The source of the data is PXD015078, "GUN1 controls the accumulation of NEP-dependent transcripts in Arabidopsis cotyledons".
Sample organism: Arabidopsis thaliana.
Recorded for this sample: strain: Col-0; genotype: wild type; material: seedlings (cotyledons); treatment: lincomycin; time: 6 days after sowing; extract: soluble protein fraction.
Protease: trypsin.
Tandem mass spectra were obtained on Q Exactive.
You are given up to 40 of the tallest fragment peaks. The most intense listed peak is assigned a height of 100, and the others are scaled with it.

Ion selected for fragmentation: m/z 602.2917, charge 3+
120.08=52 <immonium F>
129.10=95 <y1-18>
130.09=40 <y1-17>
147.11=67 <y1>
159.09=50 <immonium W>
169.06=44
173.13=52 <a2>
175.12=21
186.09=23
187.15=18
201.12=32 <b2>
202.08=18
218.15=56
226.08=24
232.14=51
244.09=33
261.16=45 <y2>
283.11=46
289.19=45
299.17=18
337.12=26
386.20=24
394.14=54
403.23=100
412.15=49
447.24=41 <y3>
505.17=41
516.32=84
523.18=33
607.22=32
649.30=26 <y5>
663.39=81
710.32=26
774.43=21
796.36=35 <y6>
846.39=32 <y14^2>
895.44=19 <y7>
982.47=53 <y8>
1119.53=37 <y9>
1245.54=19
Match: LSNEELHSVFSDWNK [high]
Molecular formula: C80H117N21O27; Monoisotopic mass: 1803.8428 Da; Precursor mass error: +5.8 ppm; Explained intensity: 41%; Protein match: 6-phosphogluconate dehydrogenase, decarboxylating 2 (PGD2, Q9FWA3); Neutral mass: 1803.853 Da; Residues the ladder does not order: N3-L6, S11-D12